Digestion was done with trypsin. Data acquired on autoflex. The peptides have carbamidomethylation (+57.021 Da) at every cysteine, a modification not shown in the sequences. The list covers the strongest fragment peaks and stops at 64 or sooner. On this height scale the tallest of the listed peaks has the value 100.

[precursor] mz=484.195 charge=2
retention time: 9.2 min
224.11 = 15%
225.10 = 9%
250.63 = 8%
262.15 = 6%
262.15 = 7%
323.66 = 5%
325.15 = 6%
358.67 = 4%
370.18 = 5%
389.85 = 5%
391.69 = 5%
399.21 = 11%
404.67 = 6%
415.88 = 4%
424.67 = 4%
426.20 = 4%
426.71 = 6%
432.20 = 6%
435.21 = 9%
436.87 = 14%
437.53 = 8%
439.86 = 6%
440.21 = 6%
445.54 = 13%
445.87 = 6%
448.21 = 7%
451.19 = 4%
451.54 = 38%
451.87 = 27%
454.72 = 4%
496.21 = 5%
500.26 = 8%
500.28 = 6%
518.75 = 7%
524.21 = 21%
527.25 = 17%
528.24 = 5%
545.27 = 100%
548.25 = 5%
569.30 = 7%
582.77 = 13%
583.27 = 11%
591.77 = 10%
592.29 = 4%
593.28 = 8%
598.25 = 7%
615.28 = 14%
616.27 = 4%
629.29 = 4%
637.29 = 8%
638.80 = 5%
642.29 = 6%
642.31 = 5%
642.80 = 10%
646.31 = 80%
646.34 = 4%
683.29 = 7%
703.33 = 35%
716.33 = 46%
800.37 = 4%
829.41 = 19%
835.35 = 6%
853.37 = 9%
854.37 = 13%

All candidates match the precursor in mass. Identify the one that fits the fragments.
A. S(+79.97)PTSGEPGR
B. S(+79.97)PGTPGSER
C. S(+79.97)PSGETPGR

Option B: S(+79.97)PGTPGSER.

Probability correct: 99%
Fragment annotation: y6^2 323.66, b4-H3PO4 325.15, y8-H2O^2 391.69, prec-H3PO4^2 435.21, y4 448.21, y5-H2O 527.25, y5-NH3 528.24, y5 545.27, y6-NH3 629.29, y6 646.31, y7 703.33